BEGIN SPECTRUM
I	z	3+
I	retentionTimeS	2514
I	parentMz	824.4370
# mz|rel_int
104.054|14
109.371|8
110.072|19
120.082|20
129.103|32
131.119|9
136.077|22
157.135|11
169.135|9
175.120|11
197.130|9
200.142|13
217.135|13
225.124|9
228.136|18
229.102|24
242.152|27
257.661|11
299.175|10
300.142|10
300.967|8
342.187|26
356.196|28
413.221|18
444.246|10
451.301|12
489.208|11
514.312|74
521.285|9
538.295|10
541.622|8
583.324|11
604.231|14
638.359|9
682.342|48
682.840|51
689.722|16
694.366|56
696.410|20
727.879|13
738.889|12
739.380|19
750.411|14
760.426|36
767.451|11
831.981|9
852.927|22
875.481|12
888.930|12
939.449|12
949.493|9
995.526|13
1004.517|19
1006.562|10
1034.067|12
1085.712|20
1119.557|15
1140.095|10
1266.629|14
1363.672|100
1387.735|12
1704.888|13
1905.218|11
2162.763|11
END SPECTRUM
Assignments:
y1	175.120
y5	514.312
y5²⁺	257.661
y8	875.481
y9	1004.517
y10	1119.557
y11	1266.629
y12	1363.672
y12²⁺	682.342
y13²⁺	738.889
y15²⁺	852.927
b2	242.152
b3	356.196
b5	583.324
b6	696.410
b7	767.451
b9	995.526
b2-NH3	225.124
b7-NH3	750.411
b21-H2O²⁺	1140.095
internal VP-CO	169.135
internal VP	197.130
internal NL-CO	200.142
internal NL	228.136
internal PM	229.102
internal NIA	299.175
internal APM	300.142
internal PMI	342.187
internal PFDED	604.231
M immonium	104.054
F immonium	120.082
y12²⁺ isotope	682.840
Best candidate: LQNLNIAPMIPFDEDFVPGGKR
Assignment confidence: near certain
Formula: C112H175N29O32S
Monoisotopic mass: 2470.2679 Da
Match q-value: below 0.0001
From protein: Probable membrane transporter protein (C3Y92_13505, A0A4P6HNG0)
Residues: 225-246
Observed mass: 2470.289 Da

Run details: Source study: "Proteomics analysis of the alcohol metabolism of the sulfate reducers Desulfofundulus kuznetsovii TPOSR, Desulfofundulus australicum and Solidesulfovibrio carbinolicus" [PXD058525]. Sample conditions: material: cells; genotype: wild type; treatment: electron donor: methanol; dose: 20 mM; medium: sulfate basal medium with cobalt and vitamin B12; time: mid-exponential phase. Digestion was done with trypsin. Precursors were fragmented using HCD; instrument: Orbitrap Exploris 480.